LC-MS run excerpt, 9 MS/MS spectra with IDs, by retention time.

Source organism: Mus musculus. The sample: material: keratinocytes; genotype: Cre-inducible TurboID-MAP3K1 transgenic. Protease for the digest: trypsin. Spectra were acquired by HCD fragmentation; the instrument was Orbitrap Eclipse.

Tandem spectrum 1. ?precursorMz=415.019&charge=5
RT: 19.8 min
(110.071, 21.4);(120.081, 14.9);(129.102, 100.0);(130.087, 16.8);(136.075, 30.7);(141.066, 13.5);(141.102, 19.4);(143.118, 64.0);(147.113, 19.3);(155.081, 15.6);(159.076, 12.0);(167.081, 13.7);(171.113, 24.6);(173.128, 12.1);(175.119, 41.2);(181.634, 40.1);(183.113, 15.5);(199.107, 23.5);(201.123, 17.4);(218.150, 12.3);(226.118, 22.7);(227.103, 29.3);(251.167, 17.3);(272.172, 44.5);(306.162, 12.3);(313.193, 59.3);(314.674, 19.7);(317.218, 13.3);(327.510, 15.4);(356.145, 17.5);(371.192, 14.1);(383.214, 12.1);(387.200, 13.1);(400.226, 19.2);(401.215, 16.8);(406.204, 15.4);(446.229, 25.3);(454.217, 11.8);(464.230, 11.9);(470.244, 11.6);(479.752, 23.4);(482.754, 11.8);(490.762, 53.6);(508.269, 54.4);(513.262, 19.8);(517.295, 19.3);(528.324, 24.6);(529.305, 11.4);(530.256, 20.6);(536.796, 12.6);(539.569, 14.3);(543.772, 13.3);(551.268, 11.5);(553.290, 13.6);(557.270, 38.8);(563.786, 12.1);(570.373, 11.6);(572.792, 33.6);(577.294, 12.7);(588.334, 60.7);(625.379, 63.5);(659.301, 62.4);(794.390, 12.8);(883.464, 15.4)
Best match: VGSVAHRGEPTPEEPPKQR
Reliability: very likely
Next best: none
Peak annotations:
(110.071, 21.4) "imm H";(120.081, 14.9) "?";(129.102, 100.0) "a(2)";(130.087, 16.8) "?";(136.075, 30.7) "?";(141.066, 13.5) "?";(141.102, 19.4) "?";(143.118, 64.0) "?";(147.113, 19.3) "?";(155.081, 15.6) "?";(159.076, 12.0) "?";(167.081, 13.7) "?";(171.113, 24.6) "?";(173.128, 12.1) "?";(175.119, 41.2) "y(1)";(181.634, 40.1) "?";(183.113, 15.5) "?";(199.107, 23.5) "?";(201.123, 17.4) "?";(218.150, 12.3) "?";(226.118, 22.7) "b(3)-H2O";(227.103, 29.3) "?";(251.167, 17.3) "?";(272.172, 44.5) "?";(306.162, 12.3) "?";(313.193, 59.3) "y(5)^2";(314.674, 19.7) "?";(317.218, 13.3) "?";(327.510, 15.4) "y(8)^3";(356.145, 17.5) "int PEE";(371.192, 14.1) "?";(383.214, 12.1) "?";(387.200, 13.1) "?";(400.226, 19.2) "?";(401.215, 16.8) "?";(406.204, 15.4) "?";(446.229, 25.3) "?";(454.217, 11.8) "?";(464.230, 11.9) "?";(470.244, 11.6) "?";(479.752, 23.4) "?";(482.754, 11.8) "?";(490.762, 53.6) "y(8)^2";(508.269, 54.4) "?";(513.262, 19.8) "?";(517.295, 19.3) "?";(528.324, 24.6) "y(4)";(529.305, 11.4) "?";(530.256, 20.6) "?";(536.796, 12.6) "?";(539.569, 14.3) "?";(543.772, 13.3) "?";(551.268, 11.5) "?";(553.290, 13.6) "y(14)^3";(557.270, 38.8) "?";(563.786, 12.1) "?";(570.373, 11.6) "?";(572.792, 33.6) "?";(577.294, 12.7) "?";(588.334, 60.7) "?";(625.379, 63.5) "y(5)";(659.301, 62.4) "?";(794.390, 12.8) "?";(883.464, 15.4) "y(7)"

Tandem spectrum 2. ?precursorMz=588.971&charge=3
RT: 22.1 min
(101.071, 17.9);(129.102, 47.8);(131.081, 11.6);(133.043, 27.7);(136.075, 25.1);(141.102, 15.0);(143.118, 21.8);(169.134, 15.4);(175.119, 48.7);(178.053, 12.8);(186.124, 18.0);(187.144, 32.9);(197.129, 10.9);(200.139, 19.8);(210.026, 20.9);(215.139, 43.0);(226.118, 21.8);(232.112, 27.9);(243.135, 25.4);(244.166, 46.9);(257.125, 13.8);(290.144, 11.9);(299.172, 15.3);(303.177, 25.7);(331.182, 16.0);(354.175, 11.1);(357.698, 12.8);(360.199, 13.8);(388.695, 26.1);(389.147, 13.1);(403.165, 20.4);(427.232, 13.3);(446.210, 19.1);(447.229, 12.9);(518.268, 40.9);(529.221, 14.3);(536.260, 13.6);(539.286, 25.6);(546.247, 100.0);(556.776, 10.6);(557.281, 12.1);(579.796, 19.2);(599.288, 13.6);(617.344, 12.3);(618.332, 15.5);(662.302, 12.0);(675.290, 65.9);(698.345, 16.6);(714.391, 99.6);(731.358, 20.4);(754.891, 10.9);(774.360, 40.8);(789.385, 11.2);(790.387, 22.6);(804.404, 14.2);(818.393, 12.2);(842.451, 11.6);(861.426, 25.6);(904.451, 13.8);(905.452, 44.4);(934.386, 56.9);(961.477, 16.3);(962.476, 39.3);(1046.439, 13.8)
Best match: AVQQPSSPQQPVAGSQR
Reliability: near certain
Next best: none
Peak annotations:
(101.071, 17.9) "imm Q";(129.102, 47.8) "?";(131.081, 11.6) "?";(133.043, 27.7) "?";(136.075, 25.1) "?";(141.102, 15.0) "?";(143.118, 21.8) "a(2)";(169.134, 15.4) "?";(175.119, 48.7) "y(1)";(178.053, 12.8) "?";(186.124, 18.0) "?";(187.144, 32.9) "?";(197.129, 10.9) "?";(200.139, 19.8) "?";(210.026, 20.9) "?";(215.139, 43.0) "?";(226.118, 21.8) "?";(232.112, 27.9) "?";(243.135, 25.4) "?";(244.166, 46.9) "?";(257.125, 13.8) "?";(290.144, 11.9) "?";(299.172, 15.3) "b(3)";(303.177, 25.7) "y(2)";(331.182, 16.0) "?";(354.175, 11.1) "int QQP";(357.698, 12.8) "y(7)^2";(360.199, 13.8) "?";(388.695, 26.1) "?";(389.147, 13.1) "?";(403.165, 20.4) "?";(427.232, 13.3) "b(4)";(446.210, 19.1) "?";(447.229, 12.9) "y(4)";(518.268, 40.9) "y(5)";(529.221, 14.3) "?";(536.260, 13.6) "?";(539.286, 25.6) "?";(546.247, 100.0) "?";(556.776, 10.6) "?";(557.281, 12.1) "?";(579.796, 19.2) "?";(599.288, 13.6) "?";(617.344, 12.3) "y(6)";(618.332, 15.5) "?";(662.302, 12.0) "?";(675.290, 65.9) "?";(698.345, 16.6) "b(7)";(714.391, 99.6) "y(7)";(731.358, 20.4) "?";(754.891, 10.9) "?";(774.360, 40.8) "?";(789.385, 11.2) "y(15)-NH3^2";(790.387, 22.6) "?";(804.404, 14.2) "?";(818.393, 12.2) "?";(842.451, 11.6) "y(8)";(861.426, 25.6) "?";(904.451, 13.8) "?";(905.452, 44.4) "b(9)-H2O";(934.386, 56.9) "?";(961.477, 16.3) "?";(962.476, 39.3) "?";(1046.439, 13.8) "?"
Likely co-fragmented peptide: LEC[Carbamidomethyl]VEPNC[Carbamidomethyl]R, charge 2, m/z 588.76; its peaks: 243.14 b(2) | 403.17 b(3) | 546.25 y(4) | 675.29 y(5) | 774.36 y(6) | 934.39 y(7)

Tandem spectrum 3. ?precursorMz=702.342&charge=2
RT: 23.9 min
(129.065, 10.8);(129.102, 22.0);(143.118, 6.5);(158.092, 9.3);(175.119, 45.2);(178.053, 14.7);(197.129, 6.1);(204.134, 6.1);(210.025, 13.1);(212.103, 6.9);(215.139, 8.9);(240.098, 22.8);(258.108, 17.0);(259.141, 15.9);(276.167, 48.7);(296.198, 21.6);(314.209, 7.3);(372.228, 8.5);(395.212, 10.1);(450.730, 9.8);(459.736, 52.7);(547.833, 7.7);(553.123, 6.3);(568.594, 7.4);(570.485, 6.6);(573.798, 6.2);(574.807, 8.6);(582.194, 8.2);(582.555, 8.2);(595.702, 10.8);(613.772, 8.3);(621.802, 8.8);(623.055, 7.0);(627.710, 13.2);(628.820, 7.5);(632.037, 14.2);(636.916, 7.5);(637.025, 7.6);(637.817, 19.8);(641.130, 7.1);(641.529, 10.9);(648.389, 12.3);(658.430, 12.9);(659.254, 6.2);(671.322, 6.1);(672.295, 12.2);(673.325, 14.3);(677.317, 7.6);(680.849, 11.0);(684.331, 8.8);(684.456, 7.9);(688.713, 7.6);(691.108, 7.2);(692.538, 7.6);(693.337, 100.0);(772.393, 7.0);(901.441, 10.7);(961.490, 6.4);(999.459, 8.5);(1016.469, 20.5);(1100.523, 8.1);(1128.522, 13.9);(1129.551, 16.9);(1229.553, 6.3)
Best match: EQLDEVERETR
Reliability: near certain
Next best: none
Peak annotations:
(129.065, 10.8) "?";(129.102, 22.0) "?";(143.118, 6.5) "?";(158.092, 9.3) "y(1)-NH3";(175.119, 45.2) "y(1)";(178.053, 14.7) "?";(197.129, 6.1) "?";(204.134, 6.1) "?";(210.025, 13.1) "?";(212.103, 6.9) "?";(215.139, 8.9) "?";(240.098, 22.8) "b(2)-H2O";(258.108, 17.0) "b(2)";(259.141, 15.9) "y(2)-NH3";(276.167, 48.7) "y(2)";(296.198, 21.6) "?";(314.209, 7.3) "?";(372.228, 8.5) "?";(395.212, 10.1) "y(6)^2";(450.730, 9.8) "y(7)-H2O^2";(459.736, 52.7) "y(7)^2";(547.833, 7.7) "?";(553.123, 6.3) "?";(568.594, 7.4) "?";(570.485, 6.6) "?";(573.798, 6.2) "y(9)^2";(574.807, 8.6) "?";(582.194, 8.2) "?";(582.555, 8.2) "?";(595.702, 10.8) "?";(613.772, 8.3) "?";(621.802, 8.8) "?";(623.055, 7.0) "?";(627.710, 13.2) "?";(628.820, 7.5) "y(10)-H2O^2";(632.037, 14.2) "?";(636.916, 7.5) "?";(637.025, 7.6) "?";(637.817, 19.8) "y(10)^2";(641.130, 7.1) "?";(641.529, 10.9) "?";(648.389, 12.3) "?";(658.430, 12.9) "?";(659.254, 6.2) "?";(671.322, 6.1) "?";(672.295, 12.2) "?";(673.325, 14.3) "y(5)-NH3";(677.317, 7.6) "?";(680.849, 11.0) "?";(684.331, 8.8) "?";(684.456, 7.9) "?";(688.713, 7.6) "?";(691.108, 7.2) "?";(692.538, 7.6) "?";(693.337, 100.0) "prec-H2O^2";(772.393, 7.0) "y(6)-NH3";(901.441, 10.7) "y(7)-NH3";(961.490, 6.4) "?";(999.459, 8.5) "b(8)";(1016.469, 20.5) "y(8)-NH3";(1100.523, 8.1) "a(9)";(1128.522, 13.9) "b(9)";(1129.551, 16.9) "y(9)-NH3";(1229.553, 6.3) "b(10)"

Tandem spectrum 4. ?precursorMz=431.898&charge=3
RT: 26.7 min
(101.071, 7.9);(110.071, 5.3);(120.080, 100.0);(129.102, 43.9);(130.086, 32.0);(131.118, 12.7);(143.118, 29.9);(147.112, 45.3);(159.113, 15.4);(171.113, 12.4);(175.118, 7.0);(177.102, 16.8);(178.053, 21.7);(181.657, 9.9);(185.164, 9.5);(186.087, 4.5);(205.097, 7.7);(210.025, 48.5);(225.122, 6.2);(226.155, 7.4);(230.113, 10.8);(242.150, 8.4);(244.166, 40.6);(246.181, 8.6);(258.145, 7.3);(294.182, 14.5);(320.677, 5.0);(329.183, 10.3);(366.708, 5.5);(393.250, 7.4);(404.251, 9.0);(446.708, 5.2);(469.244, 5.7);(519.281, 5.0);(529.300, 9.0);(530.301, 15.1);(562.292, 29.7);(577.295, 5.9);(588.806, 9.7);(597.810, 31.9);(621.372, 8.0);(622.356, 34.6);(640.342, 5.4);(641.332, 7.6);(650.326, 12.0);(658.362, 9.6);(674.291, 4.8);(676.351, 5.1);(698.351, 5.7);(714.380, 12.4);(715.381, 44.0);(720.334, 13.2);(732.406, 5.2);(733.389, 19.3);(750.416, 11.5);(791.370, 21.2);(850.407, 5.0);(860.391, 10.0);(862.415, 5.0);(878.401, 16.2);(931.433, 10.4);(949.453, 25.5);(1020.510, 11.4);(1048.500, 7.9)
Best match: VASVFRDDASVK
Reliability: near certain
Next best: none
Peak annotations:
(101.071, 7.9) "?";(110.071, 5.3) "?";(120.080, 100.0) "imm F";(129.102, 43.9) "y(1)-H2O";(130.086, 32.0) "y(1)-NH3";(131.118, 12.7) "?";(143.118, 29.9) "a(2)";(147.112, 45.3) "y(1)";(159.113, 15.4) "?";(171.113, 12.4) "b(2)";(175.118, 7.0) "?";(177.102, 16.8) "?";(178.053, 21.7) "?";(181.657, 9.9) "?";(185.164, 9.5) "?";(186.087, 4.5) "?";(205.097, 7.7) "?";(210.025, 48.5) "?";(225.122, 6.2) "?";(226.155, 7.4) "?";(230.113, 10.8) "?";(242.150, 8.4) "?";(244.166, 40.6) "?";(246.181, 8.6) "y(2)";(258.145, 7.3) "b(3)";(294.182, 14.5) "?";(320.677, 5.0) "?";(329.183, 10.3) "?";(366.708, 5.5) "?";(393.250, 7.4) "?";(404.251, 9.0) "y(4)";(446.708, 5.2) "?";(469.244, 5.7) "y(8)^2";(519.281, 5.0) "y(5)";(529.300, 9.0) "?";(530.301, 15.1) "?";(562.292, 29.7) "y(10)^2";(577.295, 5.9) "?";(588.806, 9.7) "y(11)-H2O^2";(597.810, 31.9) "y(11)^2";(621.372, 8.0) "?";(622.356, 34.6) "?";(640.342, 5.4) "?";(641.332, 7.6) "?";(650.326, 12.0) "?";(658.362, 9.6) "?";(674.291, 4.8) "?";(676.351, 5.1) "?";(698.351, 5.7) "?";(714.380, 12.4) "?";(715.381, 44.0) "?";(720.334, 13.2) "?";(732.406, 5.2) "?";(733.389, 19.3) "?";(750.416, 11.5) "?";(791.370, 21.2) "?";(850.407, 5.0) "?";(860.391, 10.0) "?";(862.415, 5.0) "?";(878.401, 16.2) "?";(931.433, 10.4) "?";(949.453, 25.5) "?";(1020.510, 11.4) "a(10)";(1048.500, 7.9) "b(10)"

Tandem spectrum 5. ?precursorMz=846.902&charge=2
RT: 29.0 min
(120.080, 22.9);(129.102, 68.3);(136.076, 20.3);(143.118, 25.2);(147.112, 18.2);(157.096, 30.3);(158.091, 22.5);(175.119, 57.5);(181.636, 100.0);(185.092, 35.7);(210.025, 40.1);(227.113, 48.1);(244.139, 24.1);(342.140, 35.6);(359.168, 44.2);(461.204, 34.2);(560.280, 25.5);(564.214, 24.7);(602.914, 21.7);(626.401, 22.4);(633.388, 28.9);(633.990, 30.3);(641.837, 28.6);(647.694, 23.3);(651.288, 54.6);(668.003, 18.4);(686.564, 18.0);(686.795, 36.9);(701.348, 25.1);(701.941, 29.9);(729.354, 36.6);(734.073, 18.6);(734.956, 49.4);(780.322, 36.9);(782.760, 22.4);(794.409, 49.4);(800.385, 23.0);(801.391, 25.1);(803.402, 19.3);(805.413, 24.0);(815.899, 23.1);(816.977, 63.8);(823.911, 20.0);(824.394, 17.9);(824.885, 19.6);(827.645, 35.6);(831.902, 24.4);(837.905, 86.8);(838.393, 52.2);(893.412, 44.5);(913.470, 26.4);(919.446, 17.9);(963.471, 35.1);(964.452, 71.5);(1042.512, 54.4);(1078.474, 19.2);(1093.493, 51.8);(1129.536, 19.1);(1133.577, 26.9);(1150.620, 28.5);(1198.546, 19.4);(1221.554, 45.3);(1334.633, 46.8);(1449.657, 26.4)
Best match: SRDIQEALESC[Carbamidomethyl]QTR
Reliability: near certain
Next best: none
Peak annotations:
(120.080, 22.9) "?";(129.102, 68.3) "?";(136.076, 20.3) "?";(143.118, 25.2) "?";(147.112, 18.2) "?";(157.096, 30.3) "?";(158.091, 22.5) "y(1)-NH3";(175.119, 57.5) "y(1)";(181.636, 100.0) "?";(185.092, 35.7) "?";(210.025, 40.1) "?";(227.113, 48.1) "b(2)-NH3";(244.139, 24.1) "b(2)";(342.140, 35.6) "b(3)-NH3";(359.168, 44.2) "b(3)";(461.204, 34.2) "?";(560.280, 25.5) "?";(564.214, 24.7) "?";(602.914, 21.7) "?";(626.401, 22.4) "?";(633.388, 28.9) "?";(633.990, 30.3) "?";(641.837, 28.6) "?";(647.694, 23.3) "?";(651.288, 54.6) "y(5)";(668.003, 18.4) "?";(686.564, 18.0) "?";(686.795, 36.9) "?";(701.348, 25.1) "?";(701.941, 29.9) "?";(729.354, 36.6) "b(6)";(734.073, 18.6) "?";(734.956, 49.4) "?";(780.322, 36.9) "y(6)";(782.760, 22.4) "?";(794.409, 49.4) "?";(800.385, 23.0) "b(7)";(801.391, 25.1) "?";(803.402, 19.3) "?";(805.413, 24.0) "?";(815.899, 23.1) "?";(816.977, 63.8) "?";(823.911, 20.0) "?";(824.394, 17.9) "?";(824.885, 19.6) "?";(827.645, 35.6) "?";(831.902, 24.4) "?";(837.905, 86.8) "prec-H2O^2";(838.393, 52.2) "prec-NH3^2";(893.412, 44.5) "y(7)";(913.470, 26.4) "b(8)";(919.446, 17.9) "?";(963.471, 35.1) "?";(964.452, 71.5) "y(8)";(1042.512, 54.4) "b(9)";(1078.474, 19.2) "?";(1093.493, 51.8) "y(9)";(1129.536, 19.1) "b(10)";(1133.577, 26.9) "?";(1150.620, 28.5) "?";(1198.546, 19.4) "?";(1221.554, 45.3) "y(10)";(1334.633, 46.8) "y(11)";(1449.657, 26.4) "y(12)"

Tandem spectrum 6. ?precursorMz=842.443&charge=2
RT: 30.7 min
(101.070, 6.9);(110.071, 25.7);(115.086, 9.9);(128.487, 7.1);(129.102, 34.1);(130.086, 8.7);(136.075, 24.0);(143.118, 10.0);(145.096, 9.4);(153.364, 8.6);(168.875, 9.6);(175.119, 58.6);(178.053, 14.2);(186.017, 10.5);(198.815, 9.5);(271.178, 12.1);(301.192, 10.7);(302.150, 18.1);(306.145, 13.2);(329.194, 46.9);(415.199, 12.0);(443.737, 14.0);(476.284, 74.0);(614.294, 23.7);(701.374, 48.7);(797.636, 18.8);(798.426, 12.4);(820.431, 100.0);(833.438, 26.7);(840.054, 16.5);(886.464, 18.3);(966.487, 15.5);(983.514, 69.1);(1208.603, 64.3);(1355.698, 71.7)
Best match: TARPFGAPPPTDSTLR
Reliability: very likely
Next best: none
Peak annotations:
(101.070, 6.9) "?";(110.071, 25.7) "?";(115.086, 9.9) "?";(128.487, 7.1) "?";(129.102, 34.1) "?";(130.086, 8.7) "?";(136.075, 24.0) "?";(143.118, 10.0) "?";(145.096, 9.4) "a(2)";(153.364, 8.6) "?";(168.875, 9.6) "?";(175.119, 58.6) "y(1)";(178.053, 14.2) "?";(186.017, 10.5) "?";(198.815, 9.5) "?";(271.178, 12.1) "y(2)-NH3";(301.192, 10.7) "?";(302.150, 18.1) "int PFG";(306.145, 13.2) "?";(329.194, 46.9) "b(3)";(415.199, 12.0) "?";(443.737, 14.0) "y(8)^2";(476.284, 74.0) "y(4)";(614.294, 23.7) "?";(701.374, 48.7) "b(7)";(797.636, 18.8) "?";(798.426, 12.4) "b(8)";(820.431, 100.0) "?";(833.438, 26.7) "prec-H2O^2";(840.054, 16.5) "?";(886.464, 18.3) "y(8)";(966.487, 15.5) "y(9)-NH3";(983.514, 69.1) "y(9)";(1208.603, 64.3) "b(12)";(1355.698, 71.7) "y(13)"

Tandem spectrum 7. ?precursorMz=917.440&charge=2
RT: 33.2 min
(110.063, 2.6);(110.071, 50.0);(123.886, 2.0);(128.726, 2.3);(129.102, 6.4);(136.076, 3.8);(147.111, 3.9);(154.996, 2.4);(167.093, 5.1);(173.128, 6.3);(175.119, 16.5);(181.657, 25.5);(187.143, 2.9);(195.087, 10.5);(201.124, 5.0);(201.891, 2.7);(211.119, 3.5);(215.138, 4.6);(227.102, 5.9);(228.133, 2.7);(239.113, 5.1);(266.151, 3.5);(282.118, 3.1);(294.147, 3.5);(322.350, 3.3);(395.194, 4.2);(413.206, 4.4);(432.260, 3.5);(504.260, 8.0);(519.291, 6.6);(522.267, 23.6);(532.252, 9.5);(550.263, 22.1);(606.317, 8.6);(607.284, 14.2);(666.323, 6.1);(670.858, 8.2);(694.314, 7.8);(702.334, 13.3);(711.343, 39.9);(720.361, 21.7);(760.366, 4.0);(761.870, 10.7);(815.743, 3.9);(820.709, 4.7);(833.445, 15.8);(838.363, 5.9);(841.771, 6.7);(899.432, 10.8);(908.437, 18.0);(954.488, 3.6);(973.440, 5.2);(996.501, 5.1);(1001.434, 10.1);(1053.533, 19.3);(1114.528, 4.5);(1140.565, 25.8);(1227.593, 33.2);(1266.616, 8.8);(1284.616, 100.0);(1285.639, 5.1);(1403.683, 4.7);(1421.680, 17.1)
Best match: [Gln->pyro-Glu]-QSLTHGSSGYINSSGSIR
Reliability: near certain
Next best: none
Peak annotations:
(110.063, 2.6) "?";(110.071, 50.0) "imm H";(123.886, 2.0) "?";(128.726, 2.3) "?";(129.102, 6.4) "?";(136.076, 3.8) "imm Y";(147.111, 3.9) "?";(154.996, 2.4) "?";(167.093, 5.1) "int HG-CO";(173.128, 6.3) "int SL-CO";(175.119, 16.5) "y(1)";(181.657, 25.5) "?";(187.143, 2.9) "int LT-CO";(195.087, 10.5) "int HG";(201.124, 5.0) "int SL";(201.891, 2.7) "?";(211.119, 3.5) "int TH-CO";(215.138, 4.6) "int LT";(227.102, 5.9) "?";(228.133, 2.7) "int IN";(239.113, 5.1) "int TH";(266.151, 3.5) "?";(282.118, 3.1) "int HGS";(294.147, 3.5) "b(3)-H2O";(322.350, 3.3) "?";(395.194, 4.2) "b(4)-H2O";(413.206, 4.4) "b(4)";(432.260, 3.5) "y(4)";(504.260, 8.0) "?";(519.291, 6.6) "y(5)";(522.267, 23.6) "a(5)";(532.252, 9.5) "b(5)-H2O";(550.263, 22.1) "b(5)";(606.317, 8.6) "y(6)";(607.284, 14.2) "b(6)";(666.323, 6.1) "a(7)";(670.858, 8.2) "?";(694.314, 7.8) "b(7)";(702.334, 13.3) "y(14)-H2O^2";(711.343, 39.9) "y(14)^2";(720.361, 21.7) "y(7)";(760.366, 4.0) "?";(761.870, 10.7) "y(15)^2";(815.743, 3.9) "?";(820.709, 4.7) "?";(833.445, 15.8) "y(8)";(838.363, 5.9) "b(9)";(841.771, 6.7) "?";(899.432, 10.8) "?";(908.437, 18.0) "prec-H2O^2";(954.488, 3.6) "?";(973.440, 5.2) "a(10)";(996.501, 5.1) "y(9)";(1001.434, 10.1) "b(10)";(1053.533, 19.3) "y(10)";(1114.528, 4.5) "b(11)";(1140.565, 25.8) "y(11)";(1227.593, 33.2) "y(12)";(1266.616, 8.8) "y(13)-H2O";(1284.616, 100.0) "y(13)";(1285.639, 5.1) "?";(1403.683, 4.7) "y(14)-H2O";(1421.680, 17.1) "y(14)"

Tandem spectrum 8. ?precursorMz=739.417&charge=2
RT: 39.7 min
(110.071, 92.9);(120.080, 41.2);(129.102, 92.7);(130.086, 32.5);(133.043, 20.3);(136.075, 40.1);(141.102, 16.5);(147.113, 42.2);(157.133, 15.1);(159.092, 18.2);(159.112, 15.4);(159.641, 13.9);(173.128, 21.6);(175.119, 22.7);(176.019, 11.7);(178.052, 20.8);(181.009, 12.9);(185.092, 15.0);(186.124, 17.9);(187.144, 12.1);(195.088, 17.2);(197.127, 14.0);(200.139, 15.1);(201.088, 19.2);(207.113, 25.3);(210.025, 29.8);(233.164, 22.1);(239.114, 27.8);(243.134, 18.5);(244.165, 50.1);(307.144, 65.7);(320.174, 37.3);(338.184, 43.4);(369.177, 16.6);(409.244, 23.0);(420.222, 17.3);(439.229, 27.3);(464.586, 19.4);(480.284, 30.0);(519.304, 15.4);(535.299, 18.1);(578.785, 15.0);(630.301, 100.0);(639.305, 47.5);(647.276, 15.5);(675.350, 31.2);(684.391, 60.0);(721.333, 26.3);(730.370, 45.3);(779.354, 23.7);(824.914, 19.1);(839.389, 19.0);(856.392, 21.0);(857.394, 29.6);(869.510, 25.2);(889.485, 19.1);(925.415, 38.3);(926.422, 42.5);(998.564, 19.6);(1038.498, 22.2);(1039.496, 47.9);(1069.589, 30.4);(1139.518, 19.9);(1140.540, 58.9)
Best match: [Gln->pyro-Glu]-QLALAEGKPIETPK
Reliability: very likely
Next best: none
Peak annotations:
(110.071, 92.9) "?";(120.080, 41.2) "?";(129.102, 92.7) "y(1)-H2O";(130.086, 32.5) "y(1)-NH3";(133.043, 20.3) "?";(136.075, 40.1) "?";(141.102, 16.5) "?";(147.113, 42.2) "y(1)";(157.133, 15.1) "?";(159.092, 18.2) "?";(159.112, 15.4) "?";(159.641, 13.9) "?";(173.128, 21.6) "?";(175.119, 22.7) "?";(176.019, 11.7) "?";(178.052, 20.8) "?";(181.009, 12.9) "?";(185.092, 15.0) "?";(186.124, 17.9) "?";(187.144, 12.1) "?";(195.088, 17.2) "?";(197.127, 14.0) "a(2)";(200.139, 15.1) "?";(201.088, 19.2) "?";(207.113, 25.3) "b(2)-H2O";(210.025, 29.8) "?";(233.164, 22.1) "?";(239.114, 27.8) "?";(243.134, 18.5) "?";(244.165, 50.1) "y(2)";(307.144, 65.7) "?";(320.174, 37.3) "?";(338.184, 43.4) "?";(369.177, 16.6) "?";(409.244, 23.0) "b(4)";(420.222, 17.3) "?";(439.229, 27.3) "?";(464.586, 19.4) "?";(480.284, 30.0) "b(5)";(519.304, 15.4) "?";(535.299, 18.1) "y(10)^2";(578.785, 15.0) "?";(630.301, 100.0) "?";(639.305, 47.5) "?";(647.276, 15.5) "?";(675.350, 31.2) "?";(684.391, 60.0) "y(6)";(721.333, 26.3) "?";(730.370, 45.3) "?";(779.354, 23.7) "?";(824.914, 19.1) "?";(839.389, 19.0) "?";(856.392, 21.0) "?";(857.394, 29.6) "?";(869.510, 25.2) "y(8)";(889.485, 19.1) "?";(925.415, 38.3) "?";(926.422, 42.5) "?";(998.564, 19.6) "?";(1038.498, 22.2) "?";(1039.496, 47.9) "?";(1069.589, 30.4) "y(10)";(1139.518, 19.9) "?";(1140.540, 58.9) "?"

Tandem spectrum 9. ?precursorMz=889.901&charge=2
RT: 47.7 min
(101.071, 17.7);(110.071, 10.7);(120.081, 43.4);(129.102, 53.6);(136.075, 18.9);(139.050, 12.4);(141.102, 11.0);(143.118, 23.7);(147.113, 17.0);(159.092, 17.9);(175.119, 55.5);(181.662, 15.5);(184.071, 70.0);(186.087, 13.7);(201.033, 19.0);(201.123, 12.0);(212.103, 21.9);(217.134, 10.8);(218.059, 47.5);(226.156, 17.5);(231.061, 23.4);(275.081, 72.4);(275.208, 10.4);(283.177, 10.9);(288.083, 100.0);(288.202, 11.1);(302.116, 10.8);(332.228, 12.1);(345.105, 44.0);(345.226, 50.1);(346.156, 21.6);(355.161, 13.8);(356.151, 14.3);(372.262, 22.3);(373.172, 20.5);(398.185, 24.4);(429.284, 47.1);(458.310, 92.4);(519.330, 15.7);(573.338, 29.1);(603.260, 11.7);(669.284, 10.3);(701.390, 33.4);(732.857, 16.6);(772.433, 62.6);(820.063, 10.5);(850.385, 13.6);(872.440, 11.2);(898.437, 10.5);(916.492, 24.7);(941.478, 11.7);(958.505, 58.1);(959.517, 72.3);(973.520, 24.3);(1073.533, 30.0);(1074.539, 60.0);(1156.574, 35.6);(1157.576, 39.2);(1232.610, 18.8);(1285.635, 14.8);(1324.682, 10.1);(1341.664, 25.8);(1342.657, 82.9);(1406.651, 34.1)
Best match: GC[Carbamidomethyl]GVGQM[Oxidation]DWAQDLGLR
Reliability: near certain
Next best: none
Peak annotations:
(101.071, 17.7) "imm Q";(110.071, 10.7) "?";(120.081, 43.4) "?";(129.102, 53.6) "?";(136.075, 18.9) "?";(139.050, 12.4) "?";(141.102, 11.0) "?";(143.118, 23.7) "?";(147.113, 17.0) "?";(159.092, 17.9) "imm W";(175.119, 55.5) "y(1)";(181.662, 15.5) "?";(184.071, 70.0) "?";(186.087, 13.7) "?";(201.033, 19.0) "?";(201.123, 12.0) "?";(212.103, 21.9) "?";(217.134, 10.8) "?";(218.059, 47.5) "b(2)";(226.156, 17.5) "?";(231.061, 23.4) "?";(275.081, 72.4) "b(3)";(275.208, 10.4) "?";(283.177, 10.9) "?";(288.083, 100.0) "?";(288.202, 11.1) "y(2)";(302.116, 10.8) "?";(332.228, 12.1) "?";(345.105, 44.0) "?";(345.226, 50.1) "y(3)";(346.156, 21.6) "?";(355.161, 13.8) "?";(356.151, 14.3) "?";(372.262, 22.3) "?";(373.172, 20.5) "?";(398.185, 24.4) "?";(429.284, 47.1) "?";(458.310, 92.4) "y(4)";(519.330, 15.7) "?";(573.338, 29.1) "y(5)";(603.260, 11.7) "?";(669.284, 10.3) "?";(701.390, 33.4) "y(6)";(732.857, 16.6) "?";(772.433, 62.6) "y(7)";(820.063, 10.5) "?";(850.385, 13.6) "?";(872.440, 11.2) "?";(898.437, 10.5) "?";(916.492, 24.7) "?";(941.478, 11.7) "y(8)-NH3";(958.505, 58.1) "y(8)";(959.517, 72.3) "?";(973.520, 24.3) "?";(1073.533, 30.0) "y(9)";(1074.539, 60.0) "?";(1156.574, 35.6) "y(10)-CH4SO";(1157.576, 39.2) "y(10)-CH4SO M+1";(1232.610, 18.8) "?";(1285.635, 14.8) "?";(1324.682, 10.1) "?";(1341.664, 25.8) "?";(1342.657, 82.9) "?";(1406.651, 34.1) "?"